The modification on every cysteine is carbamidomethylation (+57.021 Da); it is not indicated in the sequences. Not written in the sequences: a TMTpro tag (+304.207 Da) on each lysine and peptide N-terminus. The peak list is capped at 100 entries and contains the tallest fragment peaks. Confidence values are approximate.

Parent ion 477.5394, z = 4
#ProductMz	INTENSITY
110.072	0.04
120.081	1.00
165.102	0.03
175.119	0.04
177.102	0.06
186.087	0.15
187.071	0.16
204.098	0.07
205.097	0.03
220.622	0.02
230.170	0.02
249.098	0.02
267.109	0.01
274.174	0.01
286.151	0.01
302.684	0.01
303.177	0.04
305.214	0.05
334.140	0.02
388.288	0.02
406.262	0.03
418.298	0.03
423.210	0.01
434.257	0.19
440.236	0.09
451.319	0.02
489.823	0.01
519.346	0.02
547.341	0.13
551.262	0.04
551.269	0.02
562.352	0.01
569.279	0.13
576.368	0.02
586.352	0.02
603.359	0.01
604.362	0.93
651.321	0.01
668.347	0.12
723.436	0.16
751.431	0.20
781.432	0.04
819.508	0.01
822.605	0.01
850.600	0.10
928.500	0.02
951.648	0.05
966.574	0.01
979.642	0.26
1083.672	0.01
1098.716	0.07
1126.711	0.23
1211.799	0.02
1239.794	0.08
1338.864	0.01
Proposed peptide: LKEFLVEHQR
Match probability: 0.99
Modifications: only the fixed ones; Elemental formula: C75[13C]14H145N19[15N]4O22; Calculated mass: 1906.1286 Da; Precursor mass error: -0.0 ppm; Matched intensity: 52%; Bond coverage: 9 of 9; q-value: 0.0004; Organism: Python bivittatus; Observed mass: 1906.128 Da
Annotated peaks: {"imm. H": 110.072, "imm. F": 120.081, "y1": 175.119, "y3²⁺": 220.622, "internal-EH-H2O": 249.098, "internal-EH": 267.109, "y2-NH3": 286.151, "y2": 303.177, "whole tag": 305.214, "b1": 418.298, "y3-NH3": 423.210, "y3": 440.236, "y4-H2O": 551.269, "internal-KE": 562.352, "y4": 569.279, "y5-NH3": 651.321, "y5": 668.347, "y6": 781.432, "a2": 822.605, "b2": 850.600, "y7": 928.500, "a3": 951.648, "b3": 979.642, "a4": 1098.716, "b4": 1126.711, "a5": 1211.799, "b5": 1239.794, "b6": 1338.864}

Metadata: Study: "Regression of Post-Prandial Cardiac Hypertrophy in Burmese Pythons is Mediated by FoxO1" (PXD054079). Origin (species): Python bivittatus. Experimental condition: material: heart ventricle tissue; mixed: pooled feeding timepoints (TMT multiplex). The peptides come from proteins digested with trypsin. Run on Q Exactive HF-X. The software merged each recognised isotope cluster into one peak at charge 1.